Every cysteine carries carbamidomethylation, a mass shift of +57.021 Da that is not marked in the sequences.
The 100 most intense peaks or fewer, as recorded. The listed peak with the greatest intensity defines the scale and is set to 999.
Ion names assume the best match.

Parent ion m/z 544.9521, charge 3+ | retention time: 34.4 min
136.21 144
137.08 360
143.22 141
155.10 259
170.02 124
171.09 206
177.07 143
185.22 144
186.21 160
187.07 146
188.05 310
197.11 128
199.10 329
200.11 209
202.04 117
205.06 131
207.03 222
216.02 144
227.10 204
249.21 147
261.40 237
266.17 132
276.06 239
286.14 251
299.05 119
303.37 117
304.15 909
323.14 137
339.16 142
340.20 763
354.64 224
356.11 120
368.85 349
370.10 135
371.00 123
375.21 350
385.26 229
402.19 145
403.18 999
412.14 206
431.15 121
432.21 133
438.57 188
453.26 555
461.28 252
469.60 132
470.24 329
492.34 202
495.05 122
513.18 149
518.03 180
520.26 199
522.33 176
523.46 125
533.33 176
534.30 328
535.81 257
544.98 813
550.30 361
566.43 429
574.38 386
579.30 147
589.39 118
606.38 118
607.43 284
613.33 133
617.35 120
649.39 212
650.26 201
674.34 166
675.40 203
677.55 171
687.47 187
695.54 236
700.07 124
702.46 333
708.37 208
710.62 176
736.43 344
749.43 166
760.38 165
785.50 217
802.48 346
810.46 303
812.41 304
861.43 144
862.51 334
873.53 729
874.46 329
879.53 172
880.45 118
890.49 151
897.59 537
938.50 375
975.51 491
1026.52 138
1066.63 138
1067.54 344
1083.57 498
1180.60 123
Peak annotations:
403.18,b3
304.15,b2
340.20,y3
453.26,y4
897.59,y8
1083.57,y10
566.43,y5
938.50,b8
550.30,b4
137.08,y1-H2O
375.21,a3
368.85,b6²⁺
1067.54,b9
736.43,b6
534.30,b9²⁺
810.46,y7
155.10,y1
286.14,b2-H2O
695.54,y6
385.26,b3-H2O
708.37,a6
412.14,b7²⁺
522.33,a4
533.33,b4-NH3 or y10-H2O²⁺
1026.52,y9
266.17,y2-NH3
1180.60,b10
589.39,b5-H2O
Assignment: R(+10)HVFGESDELIGQK(+8)
ID confidence: confident
Other candidates: nothing close
Mods: a heavy SILAC label on R1 and a heavy SILAC label on K14; Cleavages seen: 11 of 13; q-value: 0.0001; From protein: Triosephosphate isomerase (TPI1, P60174); Order taken from the database: R1-H2, G12-Q13

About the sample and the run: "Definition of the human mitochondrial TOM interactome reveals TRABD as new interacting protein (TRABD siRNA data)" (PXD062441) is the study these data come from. Organism of origin: Homo sapiens. Conditions of this sample: strain: HEK293 Flp-In T-REx; material: whole cell lysate; medium: SILAC DMEM high glucose with 10% dialyzed FBS; time: 72 h after siRNA transfection; silac mix: TRABD siRNA versus non-targeting siRNA. Digested with trypsin. The instrument was Orbitrap Ascend, and the fragmentation method was HCD. MS2 resolution: low (0.5 m/z tolerance).